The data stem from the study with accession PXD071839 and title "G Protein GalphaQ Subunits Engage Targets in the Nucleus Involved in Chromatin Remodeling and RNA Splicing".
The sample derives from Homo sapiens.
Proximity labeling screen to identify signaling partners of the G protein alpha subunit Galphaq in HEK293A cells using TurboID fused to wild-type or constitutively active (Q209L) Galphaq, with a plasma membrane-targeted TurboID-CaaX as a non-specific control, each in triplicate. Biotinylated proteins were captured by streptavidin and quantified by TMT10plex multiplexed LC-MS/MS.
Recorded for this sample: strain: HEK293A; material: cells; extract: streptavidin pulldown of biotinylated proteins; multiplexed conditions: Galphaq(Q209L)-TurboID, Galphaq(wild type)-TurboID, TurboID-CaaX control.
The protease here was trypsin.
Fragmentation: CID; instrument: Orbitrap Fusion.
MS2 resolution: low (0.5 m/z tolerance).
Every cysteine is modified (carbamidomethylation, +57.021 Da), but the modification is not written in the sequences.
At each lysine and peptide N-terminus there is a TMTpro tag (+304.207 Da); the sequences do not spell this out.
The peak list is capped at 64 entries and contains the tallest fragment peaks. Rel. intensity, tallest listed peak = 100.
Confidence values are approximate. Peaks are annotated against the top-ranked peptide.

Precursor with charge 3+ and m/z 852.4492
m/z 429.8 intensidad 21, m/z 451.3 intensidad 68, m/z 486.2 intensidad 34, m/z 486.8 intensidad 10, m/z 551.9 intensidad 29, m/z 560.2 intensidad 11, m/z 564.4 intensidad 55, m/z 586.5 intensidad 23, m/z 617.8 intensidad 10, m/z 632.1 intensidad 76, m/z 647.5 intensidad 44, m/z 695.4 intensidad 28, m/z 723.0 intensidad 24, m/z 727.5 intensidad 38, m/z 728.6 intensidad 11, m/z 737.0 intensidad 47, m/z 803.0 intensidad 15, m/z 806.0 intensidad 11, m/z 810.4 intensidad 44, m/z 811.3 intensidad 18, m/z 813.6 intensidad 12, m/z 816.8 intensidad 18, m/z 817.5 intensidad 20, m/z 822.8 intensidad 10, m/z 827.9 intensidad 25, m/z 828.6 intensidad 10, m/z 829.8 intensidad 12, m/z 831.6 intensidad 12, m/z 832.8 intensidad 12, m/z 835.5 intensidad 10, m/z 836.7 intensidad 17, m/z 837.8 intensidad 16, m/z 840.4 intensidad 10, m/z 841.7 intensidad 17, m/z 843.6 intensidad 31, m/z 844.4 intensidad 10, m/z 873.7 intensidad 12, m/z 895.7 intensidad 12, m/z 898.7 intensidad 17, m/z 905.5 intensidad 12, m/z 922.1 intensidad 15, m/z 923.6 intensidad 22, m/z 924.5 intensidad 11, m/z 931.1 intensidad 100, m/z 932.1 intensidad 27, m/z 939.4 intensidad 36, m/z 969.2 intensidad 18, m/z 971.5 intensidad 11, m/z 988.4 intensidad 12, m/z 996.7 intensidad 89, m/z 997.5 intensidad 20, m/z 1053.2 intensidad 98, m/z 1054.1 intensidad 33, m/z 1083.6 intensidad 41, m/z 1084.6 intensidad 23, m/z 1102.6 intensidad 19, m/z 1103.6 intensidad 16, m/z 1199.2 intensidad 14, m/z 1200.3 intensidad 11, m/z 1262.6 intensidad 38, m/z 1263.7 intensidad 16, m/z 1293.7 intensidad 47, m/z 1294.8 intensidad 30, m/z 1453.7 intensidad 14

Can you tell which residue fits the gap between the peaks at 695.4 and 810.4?
Spacing 115.0 -> aspartate (D), residue mass 115.0.

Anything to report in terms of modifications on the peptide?
None to report.

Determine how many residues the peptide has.
A total of 16 residues.

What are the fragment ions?
451.3 = y1+, 564.4 = y2+, 695.4 = y3+, 810.4 = y4+, 923.6 = y5+, 1083.6 = y6+, 1293.7 = y8+, 647.5 = y8++, 1453.7 = y9+, 727.5 = y9++, 429.8 = b5++, 971.5 = b6+, 486.2 = b6++, 1102.6 = b7+, 551.9 = b7++, 1262.6 = b8+, 632.1 = b8++, 737.0 = b10++, 816.8 = b11++, 873.7 = b12++, 931.1 = b13++, 996.7 = b14++, 1053.2 = b15++, 922.1 = b13-H2O++, 840.4 = b5-H2O+ or y11-H2O++, 811.3 = y4+ 13C, 924.5 = y5+ 13C, 1084.6 = y6+ 13C, 1103.6 = b7+ 13C, 1263.7 = b8+ 13C, 1294.8 = y8+ 13C

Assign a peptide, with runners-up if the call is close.
SLHSELMCPICLDMLK
Certainty: confident

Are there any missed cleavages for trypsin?
Missed cleavages: none.

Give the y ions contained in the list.
y1, y2, y3, y4, y5, y6, y8 and y9.